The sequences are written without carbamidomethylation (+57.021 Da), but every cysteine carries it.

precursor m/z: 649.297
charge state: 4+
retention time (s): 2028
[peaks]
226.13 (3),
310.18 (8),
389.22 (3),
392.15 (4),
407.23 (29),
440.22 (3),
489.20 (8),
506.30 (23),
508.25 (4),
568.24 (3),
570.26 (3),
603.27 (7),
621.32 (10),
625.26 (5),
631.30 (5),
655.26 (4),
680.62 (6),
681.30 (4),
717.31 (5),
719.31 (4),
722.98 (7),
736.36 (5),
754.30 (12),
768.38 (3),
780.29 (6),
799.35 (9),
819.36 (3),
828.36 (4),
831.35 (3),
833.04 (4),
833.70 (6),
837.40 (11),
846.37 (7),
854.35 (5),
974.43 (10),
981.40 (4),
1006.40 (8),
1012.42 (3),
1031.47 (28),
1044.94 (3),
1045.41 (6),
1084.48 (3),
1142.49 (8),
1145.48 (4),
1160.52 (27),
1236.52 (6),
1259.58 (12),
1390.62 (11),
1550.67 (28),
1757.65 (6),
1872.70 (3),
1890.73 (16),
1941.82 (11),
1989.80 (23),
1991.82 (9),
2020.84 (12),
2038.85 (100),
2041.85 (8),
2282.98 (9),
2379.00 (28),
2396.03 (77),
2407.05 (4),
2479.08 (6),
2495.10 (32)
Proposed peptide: VVNDKPDFECMVEGHTDDVPYK (prob. 0.99)
Modified residues: only the fixed ones; Intensity explained: 69%; Bond coverage: 17 of 21; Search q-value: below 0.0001; Protein: Chemotaxis protein MotB (SAMN05444388_11065, A0A1M5SNU0); Protein positions: 172-193; Organism: Flavobacterium johnsoniae
Fragment annotation:
310.18,y2
389.22,y3-H2O
392.15,internal DFE
407.23,y3
489.20,internal PDFE
506.30,y4
621.32,y5
722.98,y18³⁺
736.36,y6
768.38,b7
799.35,y20³⁺
831.35,y14-H2O²⁺
837.40,y7
1031.47,y9
1044.94,b18²⁺
1142.49,y10-H2O
1160.52,y10
1259.58,y11
1390.62,y12
1550.67,y13
1941.82,y16
2020.84,y17-H2O
2038.85,y17
2379.00,y20-NH3
2396.03,y20
2495.10,y21

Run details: The material is from Flavobacterium johnsoniae. The digestion used trypsin. The peptides were measured on timsTOF Pro.